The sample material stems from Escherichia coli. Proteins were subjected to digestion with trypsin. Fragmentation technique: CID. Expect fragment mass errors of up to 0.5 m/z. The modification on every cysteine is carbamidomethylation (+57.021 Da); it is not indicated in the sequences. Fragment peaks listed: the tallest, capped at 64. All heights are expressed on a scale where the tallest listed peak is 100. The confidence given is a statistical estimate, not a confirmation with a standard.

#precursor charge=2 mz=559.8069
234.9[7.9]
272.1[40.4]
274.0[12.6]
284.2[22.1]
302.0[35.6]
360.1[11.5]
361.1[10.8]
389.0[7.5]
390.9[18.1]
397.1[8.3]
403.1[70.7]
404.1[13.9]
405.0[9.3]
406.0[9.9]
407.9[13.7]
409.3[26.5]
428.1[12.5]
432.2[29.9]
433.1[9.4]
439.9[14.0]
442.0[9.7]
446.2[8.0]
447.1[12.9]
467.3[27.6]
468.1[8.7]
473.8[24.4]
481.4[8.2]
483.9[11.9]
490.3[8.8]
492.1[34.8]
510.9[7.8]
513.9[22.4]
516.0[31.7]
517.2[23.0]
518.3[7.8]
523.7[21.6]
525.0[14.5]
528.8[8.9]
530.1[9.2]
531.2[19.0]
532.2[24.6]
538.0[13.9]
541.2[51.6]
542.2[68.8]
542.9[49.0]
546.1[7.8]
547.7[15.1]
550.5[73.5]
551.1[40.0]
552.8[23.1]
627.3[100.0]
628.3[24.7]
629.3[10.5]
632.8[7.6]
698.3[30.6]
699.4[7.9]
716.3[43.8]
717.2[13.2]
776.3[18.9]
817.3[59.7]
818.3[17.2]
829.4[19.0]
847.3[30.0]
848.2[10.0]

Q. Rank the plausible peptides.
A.
#1 TAAVM[+15.9949]LLMPR: 0.99

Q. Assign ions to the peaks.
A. y2 272.1, y3 403.1, y3 13C 404.1, y8 2+ 473.8, precursor-H2O 2+ 550.5, y5 629.3, b7-H2O 698.3, b7-H2O 13C 699.4, b7 716.3, b7 13C 717.2, y6 776.3, b8-H2O 829.4, b8 847.3, b8 13C 848.2

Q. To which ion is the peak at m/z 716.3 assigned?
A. m/z 716.3 is b7: the first 7 residues (TAAVMLL), charge 1+.

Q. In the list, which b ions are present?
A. b7 and b8.